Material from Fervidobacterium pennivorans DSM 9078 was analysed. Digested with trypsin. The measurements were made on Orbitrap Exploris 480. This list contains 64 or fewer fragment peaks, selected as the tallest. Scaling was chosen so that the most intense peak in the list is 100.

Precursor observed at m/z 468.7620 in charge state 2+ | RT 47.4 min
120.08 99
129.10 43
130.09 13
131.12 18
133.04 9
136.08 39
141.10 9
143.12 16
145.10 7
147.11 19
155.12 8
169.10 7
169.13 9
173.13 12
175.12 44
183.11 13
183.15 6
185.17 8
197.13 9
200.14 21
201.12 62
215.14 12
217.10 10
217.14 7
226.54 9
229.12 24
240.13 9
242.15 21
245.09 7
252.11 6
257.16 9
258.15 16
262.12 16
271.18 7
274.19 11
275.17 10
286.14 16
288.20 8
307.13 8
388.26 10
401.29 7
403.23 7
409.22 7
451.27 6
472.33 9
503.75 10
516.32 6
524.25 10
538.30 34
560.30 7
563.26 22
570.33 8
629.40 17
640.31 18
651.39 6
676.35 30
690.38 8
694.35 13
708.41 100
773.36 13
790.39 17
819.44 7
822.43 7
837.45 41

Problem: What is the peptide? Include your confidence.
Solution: VEGISYLR, firm

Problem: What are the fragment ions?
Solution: 708.41 is y6+, 201.12 is a2+, 175.12 is y1+, 837.45 is y7+, 136.08 is imm Y, 538.30 is y4+, 229.12 is b2+, 286.14 is b3+, 258.15 is a3+, 288.20 is y2+, 271.18 is y2-NH3+, 819.44 is y7-H2O+, 451.27 is y3+, 651.39 is y5+

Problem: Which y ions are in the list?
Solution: y1, y2, y3, y4, y5, y6 and y7.